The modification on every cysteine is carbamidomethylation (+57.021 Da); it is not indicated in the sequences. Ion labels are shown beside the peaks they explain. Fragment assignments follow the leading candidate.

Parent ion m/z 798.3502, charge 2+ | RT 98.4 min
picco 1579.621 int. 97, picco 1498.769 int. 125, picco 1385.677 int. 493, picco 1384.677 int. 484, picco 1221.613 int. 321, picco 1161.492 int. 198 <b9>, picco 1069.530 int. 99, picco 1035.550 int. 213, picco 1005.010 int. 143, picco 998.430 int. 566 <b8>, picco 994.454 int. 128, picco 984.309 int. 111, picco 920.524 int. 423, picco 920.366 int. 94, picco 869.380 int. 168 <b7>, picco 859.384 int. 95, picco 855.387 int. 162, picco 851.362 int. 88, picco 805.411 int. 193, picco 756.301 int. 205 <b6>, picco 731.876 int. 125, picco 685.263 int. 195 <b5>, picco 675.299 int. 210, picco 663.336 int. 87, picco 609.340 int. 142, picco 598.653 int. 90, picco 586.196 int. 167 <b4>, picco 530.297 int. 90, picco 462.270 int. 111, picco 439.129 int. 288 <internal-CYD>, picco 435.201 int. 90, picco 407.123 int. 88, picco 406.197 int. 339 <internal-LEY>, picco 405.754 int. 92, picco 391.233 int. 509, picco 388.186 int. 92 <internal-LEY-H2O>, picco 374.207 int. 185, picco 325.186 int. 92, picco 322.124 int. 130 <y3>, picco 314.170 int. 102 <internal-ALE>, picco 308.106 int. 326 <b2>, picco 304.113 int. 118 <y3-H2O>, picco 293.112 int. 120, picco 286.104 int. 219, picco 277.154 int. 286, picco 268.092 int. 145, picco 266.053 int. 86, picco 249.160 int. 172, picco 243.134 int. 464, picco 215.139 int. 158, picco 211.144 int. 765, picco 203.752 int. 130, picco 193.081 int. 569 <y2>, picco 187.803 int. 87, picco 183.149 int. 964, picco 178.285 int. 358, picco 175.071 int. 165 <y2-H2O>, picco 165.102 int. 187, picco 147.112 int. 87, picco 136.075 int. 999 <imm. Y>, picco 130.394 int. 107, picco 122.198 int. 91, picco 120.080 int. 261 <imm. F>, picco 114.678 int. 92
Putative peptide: FCYDVALEYLESS (confidence 99%)
Elemental formula: C72H102N14O25S | Mass error: -0.2 ppm | Intensity explained: 33% | Bond coverage: 9 of 12 | Source protein: Receptor-type tyrosine-protein phosphatase kappa (PTPRK, Q15262) | Precursor neutral mass: 1594.686 Da

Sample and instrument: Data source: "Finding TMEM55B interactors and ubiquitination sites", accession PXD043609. Sample species: Homo sapiens. Sample conditions: strain: U2OS; material: cells; genotype: overexpression of TMEM55B-GFP; extract: GFP immunoprecipitation, gel bands. The protease here was trypsin. Run on Orbitrap Fusion Lumos, fragmented with HCD.